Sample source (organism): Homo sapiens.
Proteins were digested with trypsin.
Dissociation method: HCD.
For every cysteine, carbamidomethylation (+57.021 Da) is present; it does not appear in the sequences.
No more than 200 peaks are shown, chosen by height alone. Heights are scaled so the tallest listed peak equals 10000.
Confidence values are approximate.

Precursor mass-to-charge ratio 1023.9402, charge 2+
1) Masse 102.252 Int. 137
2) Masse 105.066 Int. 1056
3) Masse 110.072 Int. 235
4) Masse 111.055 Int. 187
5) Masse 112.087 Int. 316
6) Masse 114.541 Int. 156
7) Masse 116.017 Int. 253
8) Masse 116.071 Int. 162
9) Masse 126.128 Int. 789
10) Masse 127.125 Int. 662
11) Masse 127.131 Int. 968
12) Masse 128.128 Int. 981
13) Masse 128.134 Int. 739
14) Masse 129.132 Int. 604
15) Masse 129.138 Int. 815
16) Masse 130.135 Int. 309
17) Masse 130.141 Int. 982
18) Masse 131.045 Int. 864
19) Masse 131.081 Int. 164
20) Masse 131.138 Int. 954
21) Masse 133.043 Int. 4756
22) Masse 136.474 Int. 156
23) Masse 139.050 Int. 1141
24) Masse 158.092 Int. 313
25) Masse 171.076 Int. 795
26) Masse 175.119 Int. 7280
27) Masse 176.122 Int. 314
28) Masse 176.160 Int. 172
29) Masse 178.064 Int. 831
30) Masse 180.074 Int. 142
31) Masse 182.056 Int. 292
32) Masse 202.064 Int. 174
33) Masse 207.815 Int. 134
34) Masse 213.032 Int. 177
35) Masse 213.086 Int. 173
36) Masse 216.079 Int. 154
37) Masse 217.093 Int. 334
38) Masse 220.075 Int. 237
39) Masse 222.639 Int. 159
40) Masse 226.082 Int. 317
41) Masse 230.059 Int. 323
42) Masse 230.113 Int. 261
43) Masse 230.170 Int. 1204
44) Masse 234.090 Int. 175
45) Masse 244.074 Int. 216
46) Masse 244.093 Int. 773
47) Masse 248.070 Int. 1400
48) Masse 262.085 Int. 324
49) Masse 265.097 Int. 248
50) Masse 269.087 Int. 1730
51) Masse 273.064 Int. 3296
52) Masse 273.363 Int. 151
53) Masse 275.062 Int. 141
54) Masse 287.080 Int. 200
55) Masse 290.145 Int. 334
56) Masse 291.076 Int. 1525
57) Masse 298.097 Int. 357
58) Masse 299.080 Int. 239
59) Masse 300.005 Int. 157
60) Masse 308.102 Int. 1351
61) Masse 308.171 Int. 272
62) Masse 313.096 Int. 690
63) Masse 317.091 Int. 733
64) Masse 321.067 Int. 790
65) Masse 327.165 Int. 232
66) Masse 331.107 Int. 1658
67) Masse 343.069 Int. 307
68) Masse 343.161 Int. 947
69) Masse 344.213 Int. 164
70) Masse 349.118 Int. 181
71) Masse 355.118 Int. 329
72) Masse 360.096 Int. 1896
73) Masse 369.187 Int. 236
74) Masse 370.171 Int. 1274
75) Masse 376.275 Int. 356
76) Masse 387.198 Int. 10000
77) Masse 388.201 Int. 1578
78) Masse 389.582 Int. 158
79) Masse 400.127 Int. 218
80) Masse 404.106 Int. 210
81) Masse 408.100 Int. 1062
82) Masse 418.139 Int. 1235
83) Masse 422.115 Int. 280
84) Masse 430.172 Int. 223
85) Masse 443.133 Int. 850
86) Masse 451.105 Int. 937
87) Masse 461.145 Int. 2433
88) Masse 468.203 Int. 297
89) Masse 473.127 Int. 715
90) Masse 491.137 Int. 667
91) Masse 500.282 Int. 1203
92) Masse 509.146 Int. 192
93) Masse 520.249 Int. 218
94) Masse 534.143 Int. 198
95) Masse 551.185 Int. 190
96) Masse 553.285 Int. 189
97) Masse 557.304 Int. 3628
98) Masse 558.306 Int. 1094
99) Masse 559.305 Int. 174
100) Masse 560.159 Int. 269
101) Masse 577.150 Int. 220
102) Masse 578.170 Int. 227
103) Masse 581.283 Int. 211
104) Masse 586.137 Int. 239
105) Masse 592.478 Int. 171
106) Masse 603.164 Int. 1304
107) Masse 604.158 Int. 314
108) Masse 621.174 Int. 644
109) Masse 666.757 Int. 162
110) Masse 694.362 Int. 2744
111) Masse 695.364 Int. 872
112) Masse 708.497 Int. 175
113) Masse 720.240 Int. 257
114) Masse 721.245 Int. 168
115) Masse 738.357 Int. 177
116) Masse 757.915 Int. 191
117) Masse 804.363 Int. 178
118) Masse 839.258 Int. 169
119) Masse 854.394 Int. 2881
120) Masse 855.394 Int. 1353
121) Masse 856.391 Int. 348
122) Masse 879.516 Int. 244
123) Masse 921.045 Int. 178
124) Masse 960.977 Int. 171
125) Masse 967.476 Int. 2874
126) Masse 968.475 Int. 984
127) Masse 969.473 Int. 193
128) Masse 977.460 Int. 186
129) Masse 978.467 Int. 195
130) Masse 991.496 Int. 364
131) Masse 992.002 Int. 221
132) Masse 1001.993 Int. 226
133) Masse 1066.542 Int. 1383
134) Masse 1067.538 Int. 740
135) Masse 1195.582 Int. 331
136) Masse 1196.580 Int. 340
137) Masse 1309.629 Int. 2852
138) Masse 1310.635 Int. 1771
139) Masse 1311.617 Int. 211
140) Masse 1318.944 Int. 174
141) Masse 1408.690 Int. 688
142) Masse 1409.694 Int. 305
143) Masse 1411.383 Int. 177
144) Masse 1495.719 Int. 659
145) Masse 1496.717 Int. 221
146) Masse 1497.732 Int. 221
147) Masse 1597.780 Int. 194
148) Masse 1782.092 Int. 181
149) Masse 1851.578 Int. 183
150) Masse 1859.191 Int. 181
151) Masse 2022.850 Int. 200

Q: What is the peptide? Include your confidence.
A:
1) [Carbamyl]-SCCTSVNEVICHGIPDR, 99%

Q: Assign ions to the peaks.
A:
* 110.072 = Imm-H
* 112.087 = Imm-R-NH3
* 131.045 = b1
* 133.043 = Imm-C(cam)
* 158.092 = y1-NH3
* 175.119 = y1
* 176.122 = y1+i
* 213.086 = PD internal
* 226.082 = NE-H2O internal
* 234.090 = CT-CO internal
* 244.074 = CT-H2O internal
* 244.093 = NE internal
* 262.085 = CT internal
* 273.064 = b2-H2O
* 290.145 = y2
* 291.076 = b2
* 298.097 = CH internal
* 308.171 = HGI internal
* 321.067 = CC internal
* 331.107 = CTS-H2O internal
* 343.161 = VNE internal
* 349.118 = CTS internal
* 355.118 = CHG internal
* 369.187 = y3-H2O
* 370.171 = y3-NH3
* 387.198 = y3
* 388.201 = y3+i
* 404.106 = CCT-H2O internal
* 422.115 = CCT internal
* 451.105 = b3
* 468.203 = ICHG internal
* 500.282 = y4
* 509.146 = CCTS internal
* 534.143 = b4-H2O
* 557.304 = y5
* 558.306 = y5+i
* 559.305 = y5+2i
* 621.174 = b5-H2O
* 694.362 = y6
* 695.364 = y6+i
* 720.240 = b6-H2O
* 721.245 = b6-H2O+i
* 854.394 = y7
* 855.394 = y7+i
* 856.391 = y7+2i
* 967.476 = y8
* 968.475 = y8+i
* 969.473 = y8+2i
* 1066.542 = y9
* 1067.538 = y9+i
* 1195.582 = y10
* 1196.580 = y10+i
* 1309.629 = y11
* 1310.635 = y11+i
* 1408.690 = y12
* 1409.694 = y12+i
* 1495.719 = y13
* 1496.717 = y13+i
* 1497.732 = y13+2i

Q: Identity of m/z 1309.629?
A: That peak, m/z 1309.629, is y11: the last 11 residues (NEVICHGIPDR), charge 1+.